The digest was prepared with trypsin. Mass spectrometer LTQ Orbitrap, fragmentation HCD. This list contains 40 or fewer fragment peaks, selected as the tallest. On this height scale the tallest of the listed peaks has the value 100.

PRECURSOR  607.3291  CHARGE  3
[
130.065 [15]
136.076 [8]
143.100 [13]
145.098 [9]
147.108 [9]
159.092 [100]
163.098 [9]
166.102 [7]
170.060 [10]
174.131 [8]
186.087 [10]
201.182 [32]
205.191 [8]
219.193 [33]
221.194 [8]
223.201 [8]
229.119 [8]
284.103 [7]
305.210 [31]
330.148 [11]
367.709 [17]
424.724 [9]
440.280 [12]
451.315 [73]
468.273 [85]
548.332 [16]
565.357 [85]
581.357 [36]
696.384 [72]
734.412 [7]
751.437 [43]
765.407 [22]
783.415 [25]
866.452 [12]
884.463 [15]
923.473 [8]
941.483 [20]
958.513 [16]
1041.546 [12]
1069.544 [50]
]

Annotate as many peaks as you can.
y1 +K(+304.21) = 451.315, y2 +N = 565.357, y3 +W = 751.437, b1 +(+304.21)-Y = 468.273, b2 +L = 581.357, b3 +D = 696.384, b4 +S = 783.415, b5 +T = 884.463, b6 +G = 941.483, b7 +Q = 1069.544, y2-17 = 548.332, y3-17 = 734.412, y3-17(2+) = 367.709, b4-18 = 765.407, b5-18 = 866.452, b6-18 = 923.473, a1 = 440.280, a7 = 1041.546, internal GQ = 186.087, internal LD = 229.119, imm Y = 136.076, imm W = 159.092, tag ion = 305.210

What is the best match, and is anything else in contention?
(+304.21)-YLDSTGQWNK(+304.21)
Estimated confidence: almost certain, 99%

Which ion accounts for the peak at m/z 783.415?
m/z 783.415 is b4: the first 4 residues (YLDS), charge 1+.

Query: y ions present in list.
y1, y2 and y3.